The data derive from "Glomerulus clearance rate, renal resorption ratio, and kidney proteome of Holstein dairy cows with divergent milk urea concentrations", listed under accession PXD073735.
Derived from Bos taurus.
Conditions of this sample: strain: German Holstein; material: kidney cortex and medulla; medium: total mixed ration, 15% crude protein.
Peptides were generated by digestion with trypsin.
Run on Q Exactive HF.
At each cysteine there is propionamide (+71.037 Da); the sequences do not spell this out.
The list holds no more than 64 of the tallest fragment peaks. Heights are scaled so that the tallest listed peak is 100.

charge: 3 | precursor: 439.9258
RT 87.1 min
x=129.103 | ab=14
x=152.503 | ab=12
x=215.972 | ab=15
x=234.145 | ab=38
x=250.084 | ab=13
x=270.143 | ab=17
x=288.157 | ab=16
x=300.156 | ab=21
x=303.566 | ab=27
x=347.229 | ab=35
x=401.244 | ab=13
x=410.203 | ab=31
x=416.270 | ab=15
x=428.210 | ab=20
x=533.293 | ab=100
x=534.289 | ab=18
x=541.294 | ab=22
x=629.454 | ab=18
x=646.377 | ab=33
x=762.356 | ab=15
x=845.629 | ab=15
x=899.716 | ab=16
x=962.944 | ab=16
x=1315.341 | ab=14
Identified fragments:
234.145  y2 +SK
347.229  y3 +L
533.293  y5 +GE
646.377  y6 +L
288.157  b3 +SSL
401.244  b4 +L
129.103  y1-H2O
270.143  b3-H2O
541.294  b6-H2O
300.156  internal-LGE
Possible sequences:
1. SSLLSALLGELSK (prob. 0.99)
Mods: none
Chemical formula: C58H104N14O20
Calculated monoisotopic mass: 1316.7551 Da
Intensity explained: 56%
Source protein: ATP-binding cassette sub-family C member 6 (ABCC6, G5E626)
Position in protein: 671-683